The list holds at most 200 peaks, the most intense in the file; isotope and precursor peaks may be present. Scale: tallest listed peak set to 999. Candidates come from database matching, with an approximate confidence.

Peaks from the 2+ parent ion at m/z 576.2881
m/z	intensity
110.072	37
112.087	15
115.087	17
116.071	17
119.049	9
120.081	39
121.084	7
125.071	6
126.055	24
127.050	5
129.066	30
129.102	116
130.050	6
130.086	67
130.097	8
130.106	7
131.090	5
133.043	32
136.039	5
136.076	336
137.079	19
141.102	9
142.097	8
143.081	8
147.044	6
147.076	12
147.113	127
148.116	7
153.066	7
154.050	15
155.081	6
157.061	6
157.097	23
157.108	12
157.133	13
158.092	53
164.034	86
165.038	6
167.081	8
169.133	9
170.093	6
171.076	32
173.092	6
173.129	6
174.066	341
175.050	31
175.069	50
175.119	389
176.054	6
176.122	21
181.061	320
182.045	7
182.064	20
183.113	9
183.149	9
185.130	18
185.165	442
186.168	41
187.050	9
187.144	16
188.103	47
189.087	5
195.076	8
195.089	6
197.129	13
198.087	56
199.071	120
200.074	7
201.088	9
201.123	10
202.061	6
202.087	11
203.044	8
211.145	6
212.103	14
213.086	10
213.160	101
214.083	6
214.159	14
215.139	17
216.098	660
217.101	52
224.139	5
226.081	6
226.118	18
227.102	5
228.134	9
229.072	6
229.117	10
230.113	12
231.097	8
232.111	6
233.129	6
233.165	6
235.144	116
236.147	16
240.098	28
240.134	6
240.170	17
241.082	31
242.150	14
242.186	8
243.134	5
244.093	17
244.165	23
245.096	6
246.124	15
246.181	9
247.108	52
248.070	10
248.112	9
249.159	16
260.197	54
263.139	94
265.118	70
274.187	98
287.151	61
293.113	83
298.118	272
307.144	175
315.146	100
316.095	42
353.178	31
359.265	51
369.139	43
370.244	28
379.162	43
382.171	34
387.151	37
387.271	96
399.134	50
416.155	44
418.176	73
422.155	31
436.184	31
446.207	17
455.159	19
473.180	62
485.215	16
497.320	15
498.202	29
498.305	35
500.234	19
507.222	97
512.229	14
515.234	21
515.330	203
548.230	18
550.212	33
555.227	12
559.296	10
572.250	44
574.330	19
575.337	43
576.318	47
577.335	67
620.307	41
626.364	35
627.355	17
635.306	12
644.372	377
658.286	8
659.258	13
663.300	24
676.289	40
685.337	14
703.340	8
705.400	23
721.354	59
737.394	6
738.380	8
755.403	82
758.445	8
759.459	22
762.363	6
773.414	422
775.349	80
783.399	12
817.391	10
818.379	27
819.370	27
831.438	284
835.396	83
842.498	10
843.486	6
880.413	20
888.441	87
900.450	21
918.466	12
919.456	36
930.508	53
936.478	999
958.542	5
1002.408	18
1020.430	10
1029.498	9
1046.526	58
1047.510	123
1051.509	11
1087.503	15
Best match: SQYEEQLVR (0.99)
Modifications: none | Chemical formula: C49H78N14O18 | Calculated mass: 1150.5619 Da | Error: -0.2 ppm | Share of listed intensity explained: 51% | Cleavages seen: 7 of 8 | Neutral mass: 1150.562 Da | Order not fixed by the main ion series: S1-Q2
Explained peaks: 936.478 (y7); 216.098 (b2); 185.165 (int. LV-CO); 773.414 (y6); 175.119 (y1); 644.372 (y5); 136.076 (imm Y); 515.330 (y4); 1047.510 (y8-NH3); 199.071 (b2-NH3); 213.160 (int. LV); 274.187 (y2); 387.271 (y3); 293.113 (int. YE); 755.403 (y6-H2O); 265.118 (int. YE-CO); 1046.526 (y8-H2O); 198.087 (b2-H2O); 158.092 (y1-NH3); 217.101 (b2 M+1); 188.103 (a2); 379.162 (b3); 369.139 (int. EEQ-H2O); 186.168 (int. LV-CO M+1); 387.151 (int. EEQ); 919.456 (y7-NH3); 498.305 (y4-NH3); 626.364 (y5-H2O); 550.212 (int. QYEE); 422.155 (int. YEE); 370.244 (y3-NH3); 176.122 (y1 M+1); 137.079 (imm Y M+1); 500.234 (int. EEQL); 112.087 (imm R-NH3); 497.320 (y4-H2O); 242.150 (int. QL); 918.466 (y7-H2O); 157.108 (y1-H2O); 200.074 (b2-NH3 M+1)

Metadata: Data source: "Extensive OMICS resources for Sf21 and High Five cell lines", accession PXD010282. Species listed for the study: Spodoptera frugiperda and Trichoplusia ni. Recorded for this sample: strain: Sf21; material: cells; extract: tryptic peptides, high pH reversed-phase prefractionated; method: MaxQuant Andromeda peak list, HCD FTMS. Proteins were proteolysed with trypsin. Processing: isotope clusters collapsed and converted to charge 1; other peaks left as measured.